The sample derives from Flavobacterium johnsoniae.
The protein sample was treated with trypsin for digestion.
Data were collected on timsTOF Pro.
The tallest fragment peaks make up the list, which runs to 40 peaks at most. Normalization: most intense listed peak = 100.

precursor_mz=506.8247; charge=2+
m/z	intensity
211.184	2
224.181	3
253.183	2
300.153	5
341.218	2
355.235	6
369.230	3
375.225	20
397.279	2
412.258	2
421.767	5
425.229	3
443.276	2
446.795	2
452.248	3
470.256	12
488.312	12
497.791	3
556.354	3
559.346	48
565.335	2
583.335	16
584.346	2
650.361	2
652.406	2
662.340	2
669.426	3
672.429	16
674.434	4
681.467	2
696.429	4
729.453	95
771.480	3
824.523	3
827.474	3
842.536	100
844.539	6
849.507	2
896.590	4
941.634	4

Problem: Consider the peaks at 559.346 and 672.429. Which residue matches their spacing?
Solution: Subtraction gives 113.083, which matches the residue mass of leucine or isoleucine (L/I) (113.084).

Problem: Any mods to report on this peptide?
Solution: No, there is none to report.

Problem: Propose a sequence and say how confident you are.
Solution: AVLGLALDLK
How sure: 99%

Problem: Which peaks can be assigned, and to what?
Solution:
341.218,b4
355.235,internal LGLA
375.225,y3
421.767,y8 2+
488.312,y4
559.346,y5
672.429,y6
729.453,y7
824.523,y8-H2O
842.536,y8

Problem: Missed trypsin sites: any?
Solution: No missed cleavages.

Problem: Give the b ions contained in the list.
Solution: b4.

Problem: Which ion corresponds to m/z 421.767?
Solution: The peak at m/z 421.767 is y8 2+: the last 8 residues (LGLALDLK), charge 2+.